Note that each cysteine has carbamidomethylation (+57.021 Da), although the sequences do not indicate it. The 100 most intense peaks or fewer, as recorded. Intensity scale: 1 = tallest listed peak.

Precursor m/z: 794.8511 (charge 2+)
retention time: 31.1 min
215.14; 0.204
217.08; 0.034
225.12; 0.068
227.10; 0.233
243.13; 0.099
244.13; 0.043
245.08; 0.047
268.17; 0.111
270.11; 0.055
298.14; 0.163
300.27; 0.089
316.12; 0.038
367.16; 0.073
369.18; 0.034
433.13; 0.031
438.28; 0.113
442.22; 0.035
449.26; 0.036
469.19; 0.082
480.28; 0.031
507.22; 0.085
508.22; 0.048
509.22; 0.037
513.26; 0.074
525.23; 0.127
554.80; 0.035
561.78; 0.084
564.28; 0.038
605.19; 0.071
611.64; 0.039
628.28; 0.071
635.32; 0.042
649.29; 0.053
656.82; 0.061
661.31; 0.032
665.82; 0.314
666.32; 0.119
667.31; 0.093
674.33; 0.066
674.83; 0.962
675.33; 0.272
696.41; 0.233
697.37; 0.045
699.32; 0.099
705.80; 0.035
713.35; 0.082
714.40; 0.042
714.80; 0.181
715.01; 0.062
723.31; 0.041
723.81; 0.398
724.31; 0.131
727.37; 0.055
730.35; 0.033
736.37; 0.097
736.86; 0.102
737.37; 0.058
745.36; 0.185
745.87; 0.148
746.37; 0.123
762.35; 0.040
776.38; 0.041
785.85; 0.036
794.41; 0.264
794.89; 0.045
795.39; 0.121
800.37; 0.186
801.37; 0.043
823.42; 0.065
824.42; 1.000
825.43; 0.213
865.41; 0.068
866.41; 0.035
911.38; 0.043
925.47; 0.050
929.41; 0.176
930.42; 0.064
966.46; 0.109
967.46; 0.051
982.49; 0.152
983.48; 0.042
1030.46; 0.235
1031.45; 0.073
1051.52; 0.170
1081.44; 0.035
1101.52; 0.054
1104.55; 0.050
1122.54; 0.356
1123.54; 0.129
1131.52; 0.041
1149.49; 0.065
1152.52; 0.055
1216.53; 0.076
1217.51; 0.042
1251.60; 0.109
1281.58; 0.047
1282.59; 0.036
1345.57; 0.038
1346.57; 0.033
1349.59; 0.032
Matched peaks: 268.17 (y2 +SR[Label:13C(6)]); 438.28 (y4 +AV); 727.37 (y7 +SSD); 824.42 (y8 +P); 925.47 (y9 +T); 982.49 (y10 +G); 1149.49 (y11 +S[Phospho]); 723.81 (y14++ +PEA); 369.18 (b4); 1051.52 (y11-H3PO4); 1122.54 (y12-H3PO4); 561.78 (y12-H3PO4++); 1251.60 (y13-H3PO4); 674.83 (y14-H3PO4++); 667.31 (b8-H3PO4); 745.87 (p-H3PO4++); 785.85 (p-H2O++); 227.10 (internal PE); 298.14 (internal APE); 675.33 (y14-H3PO4++ iso1); 724.31 (y14++ iso1); 746.37 (p-H3PO4++ iso1); 825.43 (y8 iso1); 1123.54 (y12-H3PO4 iso1)
Assignment: AAPEAS[Phospho]GTPSSDAVSR[Label:13C(6)]
Probability correct: 99%
Bond coverage: 9 of 15; Source protein: Coronin-1A (CORO1A, P31146); Position in protein: 417-432; Precursor neutral mass: 1587.688 Da; Order not fixed by the main ion series: P3-E4, S10-D12, A13-V14, S15-R16

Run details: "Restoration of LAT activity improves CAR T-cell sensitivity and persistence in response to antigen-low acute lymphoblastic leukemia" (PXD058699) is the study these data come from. The material is from Homo sapiens. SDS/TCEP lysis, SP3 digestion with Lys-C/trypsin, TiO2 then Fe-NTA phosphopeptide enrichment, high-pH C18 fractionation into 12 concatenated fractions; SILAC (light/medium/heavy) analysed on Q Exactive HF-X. Experimental condition: strain: Jurkat (CD22BBz CAR clone) co-incubated with NALM6; material: cells; time: 15 min co-incubation; extract: phosphopeptides (TiO2 and Fe-NTA enrichment); fraction: high pH fraction 5. The protease used was trypsin. MS2 spectra: HCD, acquired on Q Exactive HF-X.